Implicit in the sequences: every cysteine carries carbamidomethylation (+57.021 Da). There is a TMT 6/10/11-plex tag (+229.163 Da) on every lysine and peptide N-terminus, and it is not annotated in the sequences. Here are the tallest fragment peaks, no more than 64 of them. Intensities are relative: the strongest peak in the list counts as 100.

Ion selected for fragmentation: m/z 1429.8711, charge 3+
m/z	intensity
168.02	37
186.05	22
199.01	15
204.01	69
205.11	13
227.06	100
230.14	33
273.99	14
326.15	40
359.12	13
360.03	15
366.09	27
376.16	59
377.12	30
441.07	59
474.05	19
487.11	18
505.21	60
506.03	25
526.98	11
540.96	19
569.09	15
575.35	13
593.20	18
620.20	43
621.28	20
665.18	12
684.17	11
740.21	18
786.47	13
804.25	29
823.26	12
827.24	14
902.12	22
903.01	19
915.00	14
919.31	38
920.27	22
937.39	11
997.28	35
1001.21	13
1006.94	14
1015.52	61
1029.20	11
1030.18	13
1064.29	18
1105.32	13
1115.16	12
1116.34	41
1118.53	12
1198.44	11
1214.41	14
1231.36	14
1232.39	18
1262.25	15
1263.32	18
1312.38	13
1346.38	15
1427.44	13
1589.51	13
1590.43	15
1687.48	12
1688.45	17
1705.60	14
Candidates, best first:
1) FSEM(+15.99)M(+15.99)NNM(+15.99)GGDEDVDLPEVDGADDDS(+79.97)QDS(+79.97)DDEK, firm, 99%
Molecular formula: C158[13C]8H255N39[15N]2O81P2S3
Calculated mass: 4286.5941 Da
Source protein: Prostaglandin E synthase 3 (PTGES3, Q15185)
Location: 123-155
Stretches of unproven order: F1-E3, M5-N6, N7-D24, S26-D30
Peak assignments: 376.16 (y1), 505.21 (y2), 620.20 (y3), 1312.38 (y8), 1427.44 (y9), 593.20 (b3), 740.21 (b4), 1001.21 (b6), 359.12 (y1-17), 804.25 (y5-98), 919.31 (y6-98), 1214.41 (y8-98), 665.18 (y9-98^2), 1687.48 (y13-98), 1064.29 (y17-98^2), 506.03 (y2 isotope), 621.28 (y3 isotope), 920.27 (y6-98 isotope)

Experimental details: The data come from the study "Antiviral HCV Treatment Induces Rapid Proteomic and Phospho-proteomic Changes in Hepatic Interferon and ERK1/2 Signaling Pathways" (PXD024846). In terms of species, the sample is from Homo sapiens. Recorded for this sample: material: liver biopsy; clinical group: chronic hepatitis C virus infection; treatment: before and after direct-acting antiviral therapy mixed in TMT plex. Instrument: Orbitrap Fusion. Fragments were measured at unit resolution, so match them within 0.5 m/z.